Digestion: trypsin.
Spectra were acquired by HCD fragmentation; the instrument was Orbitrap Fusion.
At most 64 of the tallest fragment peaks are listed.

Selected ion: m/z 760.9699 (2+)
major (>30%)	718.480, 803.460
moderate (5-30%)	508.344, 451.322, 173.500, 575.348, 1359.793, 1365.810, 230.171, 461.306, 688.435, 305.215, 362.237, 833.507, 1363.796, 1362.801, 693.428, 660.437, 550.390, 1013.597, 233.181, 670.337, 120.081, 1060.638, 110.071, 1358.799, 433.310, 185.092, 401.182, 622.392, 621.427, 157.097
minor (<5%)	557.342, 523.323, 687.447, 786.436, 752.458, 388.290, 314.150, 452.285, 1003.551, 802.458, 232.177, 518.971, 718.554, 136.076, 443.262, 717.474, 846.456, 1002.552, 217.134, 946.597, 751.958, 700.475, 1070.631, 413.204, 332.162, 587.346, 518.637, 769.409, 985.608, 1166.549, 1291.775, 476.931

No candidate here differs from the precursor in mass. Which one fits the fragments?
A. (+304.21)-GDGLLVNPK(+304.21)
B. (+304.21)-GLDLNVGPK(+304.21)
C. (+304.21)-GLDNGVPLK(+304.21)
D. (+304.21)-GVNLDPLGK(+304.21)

Select D ((+304.21)-GVNLDPLGK(+304.21)). The counts of b and y ions that match are 3 for A, 3 for B, 3 for C and 14 for D.

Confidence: 0.99
Interpreted peaks: 305.22 -> cleaved tag | 362.24 -> b_1 | 433.31 -> a_2 | 451.32 -> y_1 | 461.31 -> b_2 | 508.34 -> y_2 | 557.34 -> b_3-H2O | 575.35 -> b_3 | 621.43 -> y_3 | 660.44 -> a_4 | 688.44 -> b_4 | 700.48 -> y_4-H2O | 718.48 -> y_4 | 751.96 -> parent-H2O(2+) | 752.46 -> parent-NH3(2+) | 786.44 -> b_5-NH3 | 803.46 -> b_5 | 833.51 -> y_5 | 946.60 -> y_6 | 985.61 -> a_7 | 1013.60 -> b_7 | 1060.64 -> y_7 | 1070.63 -> b_8